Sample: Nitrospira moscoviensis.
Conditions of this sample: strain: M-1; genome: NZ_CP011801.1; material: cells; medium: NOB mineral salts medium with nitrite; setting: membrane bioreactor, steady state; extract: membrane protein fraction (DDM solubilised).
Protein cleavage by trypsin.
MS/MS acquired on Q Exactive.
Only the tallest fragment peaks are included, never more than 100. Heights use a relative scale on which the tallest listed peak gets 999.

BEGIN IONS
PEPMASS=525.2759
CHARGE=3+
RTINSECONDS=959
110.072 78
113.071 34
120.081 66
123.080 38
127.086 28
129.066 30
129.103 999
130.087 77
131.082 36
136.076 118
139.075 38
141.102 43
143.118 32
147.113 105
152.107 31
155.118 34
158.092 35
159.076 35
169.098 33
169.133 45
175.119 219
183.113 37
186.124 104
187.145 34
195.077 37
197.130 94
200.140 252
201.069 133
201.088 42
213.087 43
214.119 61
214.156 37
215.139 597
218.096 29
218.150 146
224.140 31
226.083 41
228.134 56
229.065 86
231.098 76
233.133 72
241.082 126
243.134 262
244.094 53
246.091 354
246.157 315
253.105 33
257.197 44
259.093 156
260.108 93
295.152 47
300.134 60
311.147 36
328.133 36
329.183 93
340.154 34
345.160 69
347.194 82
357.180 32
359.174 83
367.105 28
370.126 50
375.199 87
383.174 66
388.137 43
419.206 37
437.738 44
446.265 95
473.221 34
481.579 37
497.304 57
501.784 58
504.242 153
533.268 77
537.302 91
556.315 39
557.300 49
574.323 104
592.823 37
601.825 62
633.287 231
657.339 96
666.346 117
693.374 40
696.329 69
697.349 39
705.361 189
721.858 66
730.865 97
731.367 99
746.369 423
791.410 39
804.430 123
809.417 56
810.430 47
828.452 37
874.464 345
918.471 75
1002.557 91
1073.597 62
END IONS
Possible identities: {"LEEEAKKLEEEAR": "99%"}
From protein: OmpA-like domain-containing protein (NITMOv2_2507, A0A0K2GD97) | Residues: 99-111 | Taxon: Nitrospira moscoviensis
Assignments: {"y(1)": 175.119, "y(2)": 246.157, "y(3)": 375.199, "y(4)": 504.242, "y(5)": 633.287, "y(6)": 746.369, "y(7)": 874.464, "y(7)^2": 437.738, "y(8)": 1002.557, "y(8)^2": 501.784, "y(9)": 1073.597, "y(9)^2": 537.302, "y(10)^2": 601.825, "y(11)^2": 666.346, "y(12)^2": 730.865, "b(2)": 243.134, "b(7)": 828.452, "y(1)-NH3": 158.092, "y(10)-H2O^2": 592.823, "y(11)-H2O^2": 657.339, "y(12)-H2O^2": 721.858, "b(7)-H2O": 810.430, "a(2)": 215.139, "int. EAK": 329.183, "int. EEE-H2O": 370.126, "int. EEE": 388.137, "y(12)^2+i": 731.367}